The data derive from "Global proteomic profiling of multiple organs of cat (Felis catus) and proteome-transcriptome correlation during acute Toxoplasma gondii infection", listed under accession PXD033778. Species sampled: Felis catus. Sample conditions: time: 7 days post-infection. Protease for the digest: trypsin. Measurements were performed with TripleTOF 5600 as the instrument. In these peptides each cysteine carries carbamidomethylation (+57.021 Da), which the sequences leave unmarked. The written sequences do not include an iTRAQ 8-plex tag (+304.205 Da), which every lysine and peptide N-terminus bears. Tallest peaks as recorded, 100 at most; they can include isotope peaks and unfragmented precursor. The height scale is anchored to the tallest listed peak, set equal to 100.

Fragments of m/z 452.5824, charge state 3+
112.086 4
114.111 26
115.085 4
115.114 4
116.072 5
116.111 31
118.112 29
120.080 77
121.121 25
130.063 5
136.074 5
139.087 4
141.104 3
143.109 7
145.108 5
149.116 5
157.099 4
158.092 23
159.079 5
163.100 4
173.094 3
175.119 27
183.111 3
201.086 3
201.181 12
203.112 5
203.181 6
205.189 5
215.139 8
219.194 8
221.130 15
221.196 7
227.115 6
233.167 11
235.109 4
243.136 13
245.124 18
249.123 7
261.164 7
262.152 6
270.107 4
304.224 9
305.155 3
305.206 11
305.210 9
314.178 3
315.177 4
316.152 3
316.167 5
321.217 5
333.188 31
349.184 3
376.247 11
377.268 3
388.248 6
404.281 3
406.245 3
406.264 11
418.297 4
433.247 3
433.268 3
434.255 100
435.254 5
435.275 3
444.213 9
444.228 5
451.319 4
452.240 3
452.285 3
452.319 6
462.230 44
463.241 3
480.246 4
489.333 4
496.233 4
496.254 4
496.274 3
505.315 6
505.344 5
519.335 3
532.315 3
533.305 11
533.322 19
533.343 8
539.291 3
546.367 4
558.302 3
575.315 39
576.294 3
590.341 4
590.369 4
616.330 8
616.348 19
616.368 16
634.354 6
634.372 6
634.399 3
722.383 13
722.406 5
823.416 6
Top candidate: EVTFLEASR 99%
Modifications: only the fixed ones; Formula: C53[13C]7H98N15[15N]O19; Monoisotopic mass: 1354.7399 Da; Precursor error: -10.7 ppm; Explained intensity: 52%; Backbone bonds with an ion: 8 of 8; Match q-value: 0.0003
Fragment annotation: 175.119 y1, 262.152 y2, 333.188 y3, 462.230 y4, 575.315 y5, 722.383 y6, 434.255 b1, 533.322 b2, 634.372 b3, 158.092 y1-17, 245.124 y2-17, 315.177 y3-18, 406.264 a1, 201.086 internal-EA, 215.139 internal-LE-28, 221.130 internal-TF-28, 243.136 internal-LE, 249.123 internal-TF, 112.086 Imm-R-17, 305.210 tag ion, 114.111 reporter ion, 115.114 reporter ion, 116.111 reporter ion, 118.112 reporter ion, 121.121 reporter ion